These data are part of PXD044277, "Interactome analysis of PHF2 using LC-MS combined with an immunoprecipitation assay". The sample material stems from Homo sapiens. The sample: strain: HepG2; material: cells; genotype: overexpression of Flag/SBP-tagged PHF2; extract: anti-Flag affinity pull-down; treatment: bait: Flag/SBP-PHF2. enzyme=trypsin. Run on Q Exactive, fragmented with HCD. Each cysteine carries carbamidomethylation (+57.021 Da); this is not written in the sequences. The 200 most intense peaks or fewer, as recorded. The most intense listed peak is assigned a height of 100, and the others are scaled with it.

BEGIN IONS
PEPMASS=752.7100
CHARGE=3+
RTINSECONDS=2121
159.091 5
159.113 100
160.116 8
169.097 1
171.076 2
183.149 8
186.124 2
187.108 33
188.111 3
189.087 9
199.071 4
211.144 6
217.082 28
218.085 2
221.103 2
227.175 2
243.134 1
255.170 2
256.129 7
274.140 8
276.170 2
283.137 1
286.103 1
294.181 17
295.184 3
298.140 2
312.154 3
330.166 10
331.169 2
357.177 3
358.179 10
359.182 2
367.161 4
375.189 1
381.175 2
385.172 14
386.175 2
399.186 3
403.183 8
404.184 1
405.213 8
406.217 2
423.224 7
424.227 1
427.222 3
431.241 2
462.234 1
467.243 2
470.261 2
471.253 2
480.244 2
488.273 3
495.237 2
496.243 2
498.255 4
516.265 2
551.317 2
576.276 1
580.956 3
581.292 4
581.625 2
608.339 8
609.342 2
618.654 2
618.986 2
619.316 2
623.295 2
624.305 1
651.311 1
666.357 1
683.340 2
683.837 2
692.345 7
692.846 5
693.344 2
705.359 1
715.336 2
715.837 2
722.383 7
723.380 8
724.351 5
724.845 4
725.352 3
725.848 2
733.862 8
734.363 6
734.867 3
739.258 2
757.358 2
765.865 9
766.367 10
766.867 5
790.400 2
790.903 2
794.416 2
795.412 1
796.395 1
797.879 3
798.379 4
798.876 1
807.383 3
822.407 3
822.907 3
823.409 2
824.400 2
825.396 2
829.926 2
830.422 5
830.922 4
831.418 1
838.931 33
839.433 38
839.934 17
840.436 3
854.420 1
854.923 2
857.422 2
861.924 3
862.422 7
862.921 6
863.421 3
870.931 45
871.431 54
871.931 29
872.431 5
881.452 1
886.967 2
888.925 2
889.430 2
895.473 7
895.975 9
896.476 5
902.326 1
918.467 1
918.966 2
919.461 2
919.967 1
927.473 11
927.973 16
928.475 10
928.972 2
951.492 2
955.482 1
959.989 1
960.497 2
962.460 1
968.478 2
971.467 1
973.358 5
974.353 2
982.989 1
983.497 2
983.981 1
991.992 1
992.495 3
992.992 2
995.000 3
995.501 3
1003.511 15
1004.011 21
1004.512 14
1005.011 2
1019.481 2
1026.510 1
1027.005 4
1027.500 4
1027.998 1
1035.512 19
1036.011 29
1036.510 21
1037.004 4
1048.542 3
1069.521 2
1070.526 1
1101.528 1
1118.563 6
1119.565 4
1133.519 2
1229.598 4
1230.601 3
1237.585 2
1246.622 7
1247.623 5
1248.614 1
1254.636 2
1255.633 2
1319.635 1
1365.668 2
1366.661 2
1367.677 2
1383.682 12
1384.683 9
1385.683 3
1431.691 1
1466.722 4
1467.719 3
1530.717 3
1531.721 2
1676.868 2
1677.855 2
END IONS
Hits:
1. SVSELPIM[+15.9949]HQD[-18.0106]WLNGKEFK (confidence 85%)
PTMs: oxidation on M8 and dehydration on D11
Molecular formula: C102H154N26O30S
Calculated monoisotopic mass: 2255.1045 Da
Precursor mass error: +1.6 ppm
Bonds covered: 14 of 18
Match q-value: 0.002
Stretches of unproven order: S1-V2, D11-L13, F18-K19
Fragment annotation: 159.091 = imm. W | 159.113 = a2 | 160.116 = a2 isotope | 169.097 = b2-18 | 183.149 = int(LP-28) | 186.124 = int(GK) | 187.108 = b2 | 188.111 = b2 isotope | 189.087 = int(SE-28) | 199.071 = int(SE-18) | 211.144 = int(LP) | 217.082 = int(SE) | 218.085 = int(SE) isotope | 243.134 = int(EL) | 256.129 = b3-18 | 274.140 = b3 | 276.170 = y2-18 | 294.181 = y2 | 295.184 = y2 isotope | 312.154 = int(SEL-18) | 330.166 = int(SEL) | 331.169 = int(SEL) isotope | 358.179 = int(PIM[+15.9949]) | 359.182 = int(PIM[+15.9949]) isotope | 375.189 = a4 | 385.172 = b4-18 | 386.175 = b4-18 isotope | 403.183 = b4 | 404.184 = b4 isotope | 405.213 = y3-18 | 406.217 = y3-18 isotope | 423.224 = y3 | 424.227 = y3 isotope | 427.222 = int(SELP) | 462.234 = int(GKEF) | 488.273 = a5 | 495.237 = int(PIM[+15.9949]H) | 498.255 = b5-18 | 516.265 = b5 | 551.317 = y4 | 608.339 = y5 | 609.342 = y5 isotope | 623.295 = int(PIM[+15.9949]HQ) | 683.340 = y11-18^2+ | 683.837 = y11-17^2+ | 692.345 = y11^2+ | 692.846 = y11^2+ isotope | 693.344 = y11^2+ 2nd isotope | 705.359 = y6-17 | 722.383 = y6 | 733.862 = y12-64^2+ | 734.363 = y12-64^2+ isotope | 734.867 = y12-64^2+ 2nd isotope | 765.865 = y12^2+ | 766.367 = y12^2+ isotope | 766.867 = y12^2+ 2nd isotope | 790.400 = y13-64^2+ | 790.903 = y13-64^2+ isotope | 822.407 = y13^2+ | 822.907 = y13^2+ isotope | 823.409 = y13^2+ 2nd isotope | 838.931 = y14-64^2+ | 839.433 = y14-64^2+ isotope | 839.934 = y14-64^2+ 2nd isotope | 840.436 = y14-64^2+ 3rd isotope | 861.924 = y14-18^2+ | 862.422 = y14-17^2+ | 862.921 = y14-17^2+ isotope | 863.421 = y14-17^2+ 2nd isotope | 870.931 = y14^2+ | 871.431 = y14^2+ isotope | 871.931 = y14^2+ 2nd isotope | 872.431 = y14^2+ 3rd isotope | 895.473 = y15-64^2+ | 895.975 = y15-64^2+ isotope | 896.476 = y15-64^2+ 2nd isotope | 918.467 = y15-18^2+ | 918.966 = y15-17^2+ | 919.461 = y15-17^2+ isotope | 919.967 = y15-17^2+ 2nd isotope | 927.473 = y15^2+ | 927.973 = y15^2+ isotope | 928.475 = y15^2+ 2nd isotope | 928.972 = y15^2+ 3rd isotope | 959.989 = y16-64^2+ | 960.497 = y16-64^2+ isotope | 982.989 = y16-18^2+ | 983.497 = y16-18^2+ isotope | 991.992 = y16^2+ | 992.495 = b9-18 | 1003.511 = y17-64^2+ | 1004.011 = y17-64^2+ isotope | 1004.512 = y17-64^2+ 2nd isotope | 1005.011 = y17-64^2+ 3rd isotope | 1026.510 = y17-18^2+ | 1027.005 = y17-17^2+ | 1027.500 = y17-17^2+ isotope | 1027.998 = y17-17^2+ 2nd isotope | 1035.512 = y17^2+ | 1036.011 = y17^2+ isotope | 1036.510 = y17^2+ 2nd isotope | 1037.004 = y17^2+ 3rd isotope | 1101.528 = y9-17 | 1118.563 = y9 | 1119.565 = y9 isotope | 1229.598 = y10-17 | 1230.601 = y10-17 isotope | 1246.622 = y10 | 1247.623 = y10 isotope | 1365.668 = y11-18 | 1366.661 = y11-17 | 1383.682 = y11 | 1384.683 = y11 isotope | 1385.683 = y11 2nd isotope | 1466.722 = y12-64 | 1467.719 = y12-64 isotope | 1530.717 = y12 | 1531.721 = y12 isotope